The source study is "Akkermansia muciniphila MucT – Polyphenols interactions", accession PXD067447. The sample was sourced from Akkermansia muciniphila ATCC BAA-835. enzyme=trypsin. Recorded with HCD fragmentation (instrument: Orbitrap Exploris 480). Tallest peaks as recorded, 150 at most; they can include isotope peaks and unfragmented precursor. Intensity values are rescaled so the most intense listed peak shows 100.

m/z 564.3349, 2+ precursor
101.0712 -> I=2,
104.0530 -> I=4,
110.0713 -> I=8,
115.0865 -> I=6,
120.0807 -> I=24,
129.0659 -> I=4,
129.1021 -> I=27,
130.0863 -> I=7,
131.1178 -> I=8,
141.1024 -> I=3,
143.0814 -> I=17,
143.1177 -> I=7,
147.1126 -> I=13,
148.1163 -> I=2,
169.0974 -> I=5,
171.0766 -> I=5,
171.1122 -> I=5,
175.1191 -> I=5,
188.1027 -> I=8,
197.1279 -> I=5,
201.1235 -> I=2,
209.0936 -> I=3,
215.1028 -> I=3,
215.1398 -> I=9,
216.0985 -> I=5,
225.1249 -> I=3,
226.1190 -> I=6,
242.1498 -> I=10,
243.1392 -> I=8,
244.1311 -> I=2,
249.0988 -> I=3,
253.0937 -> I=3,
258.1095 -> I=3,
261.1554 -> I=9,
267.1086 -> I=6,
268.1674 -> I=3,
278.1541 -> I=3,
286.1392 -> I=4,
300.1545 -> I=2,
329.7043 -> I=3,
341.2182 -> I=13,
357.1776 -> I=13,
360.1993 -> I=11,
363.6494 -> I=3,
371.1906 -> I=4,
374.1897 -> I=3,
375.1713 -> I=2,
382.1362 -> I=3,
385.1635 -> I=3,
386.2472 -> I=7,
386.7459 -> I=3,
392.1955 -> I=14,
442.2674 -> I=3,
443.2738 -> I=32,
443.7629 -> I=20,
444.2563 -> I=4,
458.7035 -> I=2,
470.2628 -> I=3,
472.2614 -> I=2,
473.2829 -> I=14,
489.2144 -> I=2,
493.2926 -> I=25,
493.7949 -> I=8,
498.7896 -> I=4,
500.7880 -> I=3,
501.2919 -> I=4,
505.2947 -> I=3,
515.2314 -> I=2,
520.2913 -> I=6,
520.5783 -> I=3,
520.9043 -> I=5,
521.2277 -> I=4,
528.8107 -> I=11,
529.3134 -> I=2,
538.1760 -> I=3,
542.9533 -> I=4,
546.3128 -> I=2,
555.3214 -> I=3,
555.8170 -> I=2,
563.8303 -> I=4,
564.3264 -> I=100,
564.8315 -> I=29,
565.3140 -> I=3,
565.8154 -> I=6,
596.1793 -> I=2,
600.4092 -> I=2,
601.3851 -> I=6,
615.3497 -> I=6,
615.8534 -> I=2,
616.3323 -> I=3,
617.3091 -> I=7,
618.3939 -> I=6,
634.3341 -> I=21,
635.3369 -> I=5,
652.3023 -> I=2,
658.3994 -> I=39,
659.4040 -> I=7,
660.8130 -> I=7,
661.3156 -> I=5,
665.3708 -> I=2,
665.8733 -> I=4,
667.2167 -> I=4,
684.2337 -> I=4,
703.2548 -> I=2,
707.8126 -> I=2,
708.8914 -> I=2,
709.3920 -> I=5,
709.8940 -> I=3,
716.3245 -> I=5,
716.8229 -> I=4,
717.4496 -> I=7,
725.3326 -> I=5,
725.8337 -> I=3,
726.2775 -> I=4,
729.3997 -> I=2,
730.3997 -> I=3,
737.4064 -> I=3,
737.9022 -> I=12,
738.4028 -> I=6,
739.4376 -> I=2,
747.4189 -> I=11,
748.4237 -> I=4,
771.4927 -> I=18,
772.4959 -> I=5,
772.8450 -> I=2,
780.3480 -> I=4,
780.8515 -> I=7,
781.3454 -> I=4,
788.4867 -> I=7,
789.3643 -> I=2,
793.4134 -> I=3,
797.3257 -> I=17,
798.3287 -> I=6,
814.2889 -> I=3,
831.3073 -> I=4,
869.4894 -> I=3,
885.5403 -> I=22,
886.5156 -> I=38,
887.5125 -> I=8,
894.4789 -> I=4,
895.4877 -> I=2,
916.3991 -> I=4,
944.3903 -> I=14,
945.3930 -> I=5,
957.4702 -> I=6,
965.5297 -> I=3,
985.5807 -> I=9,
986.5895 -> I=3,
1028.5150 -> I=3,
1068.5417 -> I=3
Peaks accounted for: y6 at 658.3994 | y8 at 886.5156 | y9++ at 493.2926 | y8++ at 443.7629 | y7 at 771.4927 | b2 at 143.0814 | y4 at 473.2829 | b4 at 357.1776 | y10++ at 528.8107 | y3 at 360.1993 | b3 at 242.1498 | y9 at 985.5807 | y9++ iso1 at 493.7949 | y8 iso1 at 887.5125 | y7++ at 386.2472 | y6 iso1 at 659.4040 | y10-NH3++ at 520.2913 | a2 at 115.0865 | y5 at 601.3851 | y1 at 175.1191 | y7 iso1 at 772.4959 | int(AVD) at 286.1392 | a5 at 442.2674 | y9 iso1 at 986.5895 | y7++ iso1 at 386.7459 | b5 at 470.2628 | prec-H2O++ at 555.3214 | y8-NH3 at 869.4894 | y6++ at 329.7043 | y10++ iso1 at 529.3134 | Q immonium at 101.0712
Putative peptide: AAVDLGKIGQR [90%]
Formula: C48H86N16O15
Theoretical neutral mass: 1126.6459 Da
Precursor error: +8.3 ppm
Explained intensity: 29%
Species: Akkermansia muciniphila
Observed mass: 1126.655 Da
Likely also present: IQEHDCAFINKMNK (3+), giving y1 at 147.1126 | y2 at 261.1554 | b3 at 371.1906 | y3 at 392.1955 | y5 at 634.3341 | y6 at 747.4189 | b7 at 797.3257 | b8 at 944.3903 | y8 at 965.5297 | y9 at 1068.5417